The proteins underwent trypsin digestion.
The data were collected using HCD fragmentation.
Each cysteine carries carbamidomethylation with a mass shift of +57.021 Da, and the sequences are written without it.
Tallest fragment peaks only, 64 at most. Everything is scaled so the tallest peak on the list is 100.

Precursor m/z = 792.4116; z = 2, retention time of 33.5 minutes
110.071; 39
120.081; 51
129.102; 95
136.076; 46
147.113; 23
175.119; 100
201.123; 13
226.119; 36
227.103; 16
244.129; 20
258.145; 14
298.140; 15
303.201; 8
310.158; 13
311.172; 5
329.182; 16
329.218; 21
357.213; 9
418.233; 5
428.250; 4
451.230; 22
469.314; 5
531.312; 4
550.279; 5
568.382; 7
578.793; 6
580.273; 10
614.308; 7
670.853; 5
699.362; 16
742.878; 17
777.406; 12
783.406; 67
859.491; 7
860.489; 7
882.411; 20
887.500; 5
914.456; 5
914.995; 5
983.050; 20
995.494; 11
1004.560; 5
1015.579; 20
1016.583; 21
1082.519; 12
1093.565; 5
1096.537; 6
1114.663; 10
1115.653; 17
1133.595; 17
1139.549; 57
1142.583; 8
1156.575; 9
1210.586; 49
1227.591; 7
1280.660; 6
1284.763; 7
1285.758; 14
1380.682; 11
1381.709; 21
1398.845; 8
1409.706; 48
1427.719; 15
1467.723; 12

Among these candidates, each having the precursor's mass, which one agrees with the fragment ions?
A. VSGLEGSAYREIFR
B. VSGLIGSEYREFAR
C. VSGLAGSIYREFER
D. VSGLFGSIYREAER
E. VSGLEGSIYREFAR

VSGLAGSIYREFER, candidate C. The b and y ion matches total 9 for A, 9 for B, 17 for C, 10 for D and 9 for E.

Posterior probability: 99%
Fragment assignments:
- 175.12: y1
- 783.41: prec-H2O²⁺
- 1139.55: y9-NH3
- 120.08: imm. F
- 1210.59: y10-NH3
- 1409.71: b13
- 136.08: imm. Y
- 226.12: b3-H2O
- 451.23: y3
- 1381.71: a13
- 329.22: a4
- 882.41: y6-NH3
- 244.13: b3
- 1133.60: b11
- 742.88: y13²⁺
- 329.18: internal SGLA
- 699.36: y12²⁺
- 258.15: internal SGL
- 201.12: internal SI
- 1467.72: y13-NH3
- 1082.52: y8-NH3
- 1380.68: y12-NH3
- 995.49: y7-NH3
- 580.27: y4
- 1156.58: y9
- 357.21: b4
- 614.31: y10²⁺
- 578.79: y9²⁺
- 1280.66: b12
- 1004.56: b10
- 550.28: y8²⁺
- 670.85: y11²⁺
- 428.25: b5